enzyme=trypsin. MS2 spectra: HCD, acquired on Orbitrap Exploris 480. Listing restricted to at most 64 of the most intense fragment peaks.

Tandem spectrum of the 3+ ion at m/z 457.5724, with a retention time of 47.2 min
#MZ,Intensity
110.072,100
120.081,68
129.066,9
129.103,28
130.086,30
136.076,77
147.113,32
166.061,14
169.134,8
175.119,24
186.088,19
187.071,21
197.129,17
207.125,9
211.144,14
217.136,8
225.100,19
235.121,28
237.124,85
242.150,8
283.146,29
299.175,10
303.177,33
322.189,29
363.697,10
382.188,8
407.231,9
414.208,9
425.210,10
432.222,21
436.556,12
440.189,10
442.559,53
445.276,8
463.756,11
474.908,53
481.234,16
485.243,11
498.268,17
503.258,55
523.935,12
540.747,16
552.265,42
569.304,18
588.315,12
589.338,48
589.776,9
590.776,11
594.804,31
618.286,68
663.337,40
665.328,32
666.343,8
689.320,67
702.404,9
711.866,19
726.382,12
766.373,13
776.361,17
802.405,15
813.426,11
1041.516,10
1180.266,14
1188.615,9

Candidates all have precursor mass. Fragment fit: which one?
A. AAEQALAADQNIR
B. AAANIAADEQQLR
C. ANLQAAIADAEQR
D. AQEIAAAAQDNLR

Candidate C.

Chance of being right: 99%
Ion assignments: 175.12 y(1), 186.09 b(2), 299.18 b(3), 303.18 y(2), 414.21 y(3)-H2O, 432.22 y(3), 481.23 b(5)-NH3, 485.24 y(4)-H2O, 498.27 b(5), 503.26 y(4), 569.30 b(6), 618.29 y(5), 689.32 y(6), 802.41 y(7)